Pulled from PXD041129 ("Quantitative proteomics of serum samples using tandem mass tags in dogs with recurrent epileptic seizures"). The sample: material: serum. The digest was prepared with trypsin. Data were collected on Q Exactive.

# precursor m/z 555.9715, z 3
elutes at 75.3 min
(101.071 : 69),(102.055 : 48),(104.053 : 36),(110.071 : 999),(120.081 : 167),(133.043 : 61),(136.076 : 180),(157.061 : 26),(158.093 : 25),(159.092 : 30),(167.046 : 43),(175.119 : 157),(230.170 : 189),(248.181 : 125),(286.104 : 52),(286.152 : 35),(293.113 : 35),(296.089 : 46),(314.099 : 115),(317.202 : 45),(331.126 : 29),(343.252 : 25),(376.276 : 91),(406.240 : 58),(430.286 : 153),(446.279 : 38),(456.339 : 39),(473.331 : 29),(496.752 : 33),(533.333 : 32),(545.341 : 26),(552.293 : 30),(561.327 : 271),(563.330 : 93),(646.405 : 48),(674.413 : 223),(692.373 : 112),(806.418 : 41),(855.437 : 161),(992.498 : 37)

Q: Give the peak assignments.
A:
- 175.119: y1
- 563.330: y4
- 692.373: y5
- 855.437: y6
- 992.498: y7
- 496.752: y7 2+
- 317.202: b1
- 430.286: b2
- 561.327: b3
- 674.413: b4
- 406.240: b5 2+
- 552.293: b7 2+
- 158.093: y1-NH3
- 286.152: y2-NH3
- 533.333: a3
- 293.113: int. YE
- 101.071: Q immonium
- 102.055: E immonium
- 104.053: M immonium
- 110.071: H immonium
- 120.081: F immonium
- 136.076: Y immonium
- 230.170: tag ion

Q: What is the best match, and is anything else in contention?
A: (+229.16)-SLMLHYEFLQR (prob. 99%)

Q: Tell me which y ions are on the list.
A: y1, y4, y5, y6 and y7.